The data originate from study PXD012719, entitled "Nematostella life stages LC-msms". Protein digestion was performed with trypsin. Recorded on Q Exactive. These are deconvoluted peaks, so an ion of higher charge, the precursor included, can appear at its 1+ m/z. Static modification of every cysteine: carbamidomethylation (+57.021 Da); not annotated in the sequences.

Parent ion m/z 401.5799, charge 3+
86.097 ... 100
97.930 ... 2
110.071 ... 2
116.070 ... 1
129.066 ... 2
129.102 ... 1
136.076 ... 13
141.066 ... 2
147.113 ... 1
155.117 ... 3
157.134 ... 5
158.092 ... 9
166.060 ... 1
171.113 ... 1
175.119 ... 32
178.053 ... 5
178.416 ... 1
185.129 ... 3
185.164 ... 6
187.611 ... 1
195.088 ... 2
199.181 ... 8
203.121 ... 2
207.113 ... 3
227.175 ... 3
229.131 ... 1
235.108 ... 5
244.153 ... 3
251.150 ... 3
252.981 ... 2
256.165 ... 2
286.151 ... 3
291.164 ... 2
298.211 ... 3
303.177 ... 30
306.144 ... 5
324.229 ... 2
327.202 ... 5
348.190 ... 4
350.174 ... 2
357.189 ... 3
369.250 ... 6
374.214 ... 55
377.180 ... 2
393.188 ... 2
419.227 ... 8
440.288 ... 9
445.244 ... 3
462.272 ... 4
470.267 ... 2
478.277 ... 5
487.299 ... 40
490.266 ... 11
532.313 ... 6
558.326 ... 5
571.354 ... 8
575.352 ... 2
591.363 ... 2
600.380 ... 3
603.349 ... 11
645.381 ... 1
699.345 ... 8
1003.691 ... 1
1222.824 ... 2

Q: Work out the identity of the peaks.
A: {"86.097": "imm L/I", "374.214": "y4", "487.299": "y5", "175.119": "y1", "303.177": "y3", "136.076": "imm Y", "603.349": "b6", "158.092": "y1-NH3", "199.181": "LL-CO internal", "369.250": "ALLA internal", "532.313": "b5", "235.108": "b2", "157.134": "AL-CO internal", "348.190": "b3", "357.189": "y4-NH3", "207.113": "a2", "244.153": "y5²⁺", "286.151": "y3-NH3", "185.129": "AL internal", "227.175": "LL internal", "600.380": "y6", "298.211": "ALL internal", "256.165": "LAA internal", "129.066": "AG internal", "575.352": "a6", "470.267": "y5-NH3", "187.611": "y4²⁺", "229.131": "y2-NH3"}

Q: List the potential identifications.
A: YALLAAILAGAR
Estimated probability: 99%

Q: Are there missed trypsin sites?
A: No site was missed.

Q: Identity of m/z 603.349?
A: The signal at m/z 603.349 is annotated b6: the first 6 residues (YALLAA), charge 1+.

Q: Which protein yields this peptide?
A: Uncharacterized protein (NEMVEDRAFT_v1g239950, A7RQD5), residues 57 to 68.